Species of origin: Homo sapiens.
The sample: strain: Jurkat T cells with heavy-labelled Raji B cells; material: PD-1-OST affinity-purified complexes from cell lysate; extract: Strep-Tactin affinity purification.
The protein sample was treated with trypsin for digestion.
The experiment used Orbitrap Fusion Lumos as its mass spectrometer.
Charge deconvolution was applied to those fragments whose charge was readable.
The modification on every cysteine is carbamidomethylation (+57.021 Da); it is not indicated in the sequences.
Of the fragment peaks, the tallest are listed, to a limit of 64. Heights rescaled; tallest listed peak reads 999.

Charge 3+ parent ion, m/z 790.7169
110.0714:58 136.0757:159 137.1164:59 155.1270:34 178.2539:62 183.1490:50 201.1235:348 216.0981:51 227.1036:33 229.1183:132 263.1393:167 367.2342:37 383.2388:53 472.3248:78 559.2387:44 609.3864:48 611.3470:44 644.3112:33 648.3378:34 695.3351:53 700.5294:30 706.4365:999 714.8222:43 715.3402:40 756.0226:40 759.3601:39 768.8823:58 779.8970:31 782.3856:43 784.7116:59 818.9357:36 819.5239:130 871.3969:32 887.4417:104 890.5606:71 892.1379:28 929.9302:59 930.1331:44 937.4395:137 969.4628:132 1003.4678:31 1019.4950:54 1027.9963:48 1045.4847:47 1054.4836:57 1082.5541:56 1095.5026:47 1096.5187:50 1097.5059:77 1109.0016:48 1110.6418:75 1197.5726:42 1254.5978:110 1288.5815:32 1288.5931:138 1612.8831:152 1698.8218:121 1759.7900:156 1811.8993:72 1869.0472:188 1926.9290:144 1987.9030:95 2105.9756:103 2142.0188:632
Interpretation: DLSQDIHGHLGDIDQDVEVEK(+8)
How sure: 0.99
Competing matches: none close
Elemental formula: C93[13C]6H156N26[15N]2O39 | Monoisotopic mass: 2369.1226 Da | Mass error: +2.6 ppm | Source protein: Fanconi anemia group I protein (FANCI, Q9NVI1) | Residues: 1048-1068 | Residues whose order the peaks leave open: D1-L2, H7-H9, D14-D16, V19-E20
Assigned peaks: 110.07 (immonium H), 137.12 (y_1-18), 155.13 (y_1), 201.12 (a_2), 216.10 (int. SQ), 229.12 (b_2), 383.24 (y_3), 559.24 (b_5), 611.35 (y_5), 784.71 (precursor-18(3+)), 871.40 (b_16-18(2+)), 929.93 (b_17(2+)), 969.46 (y_8), 1003.47 (b_9), 1028.00 (y_18(2+)), 1082.55 (y_9), 1197.57 (y_10), 1254.60 (y_11), 1288.59 (b_12), 1698.82 (y_15), 1759.79 (b_16), 1811.90 (y_16), 1926.93 (y_17), 1987.90 (b_18), 2142.02 (y_19)